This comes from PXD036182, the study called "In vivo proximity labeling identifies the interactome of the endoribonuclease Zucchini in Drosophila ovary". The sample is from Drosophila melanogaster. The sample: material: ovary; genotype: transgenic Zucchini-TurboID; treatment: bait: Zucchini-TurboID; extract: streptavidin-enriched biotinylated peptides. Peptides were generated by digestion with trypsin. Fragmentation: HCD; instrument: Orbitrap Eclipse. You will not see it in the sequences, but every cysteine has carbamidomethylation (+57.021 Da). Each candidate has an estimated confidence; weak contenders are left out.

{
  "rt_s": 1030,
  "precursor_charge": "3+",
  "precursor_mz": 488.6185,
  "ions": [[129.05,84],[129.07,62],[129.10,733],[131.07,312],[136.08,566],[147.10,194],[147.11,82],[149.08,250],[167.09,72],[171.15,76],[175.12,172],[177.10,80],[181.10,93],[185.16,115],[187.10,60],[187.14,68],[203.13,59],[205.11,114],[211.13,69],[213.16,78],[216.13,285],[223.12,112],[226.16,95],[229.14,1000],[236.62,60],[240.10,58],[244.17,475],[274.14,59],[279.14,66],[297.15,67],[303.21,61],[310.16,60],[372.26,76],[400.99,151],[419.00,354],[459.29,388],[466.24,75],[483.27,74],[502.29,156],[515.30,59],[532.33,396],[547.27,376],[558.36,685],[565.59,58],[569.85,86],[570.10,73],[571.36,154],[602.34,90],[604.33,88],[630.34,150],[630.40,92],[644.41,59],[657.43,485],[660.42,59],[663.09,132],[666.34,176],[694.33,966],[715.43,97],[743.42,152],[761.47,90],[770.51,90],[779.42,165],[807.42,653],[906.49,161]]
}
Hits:
#1 RVM(+15.99)SGFLVVSKPK: confident
Molecular formula: C66H114N18O17S; Calculated mass: 1462.8330 Da; Precursor error: +0.5 ppm; Share of listed intensity explained: 48%; Bond coverage: 8 of 12; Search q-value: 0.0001
Fragment matches: 147.11: y_1 +K; 244.17: y_2 +P; 372.26: y_3 +K; 459.29: y_4 +S; 558.36: y_5 +V; 657.43: y_6 +V; 770.51: y_7 +L; 547.27: b_5; 274.14: b_5^2+; 694.33: b_6 +F; 807.42: b_7 +L; 906.49: b_8 +V; 129.10: y_1-H2O; 226.16: y_2-H2O; 236.62: b_4-H2O^2+; 483.27: b_5-CH4SO; 630.34: b_6-CH4SO; 743.42: b_7-CH4SO; 666.34: a_6; 779.42: a_7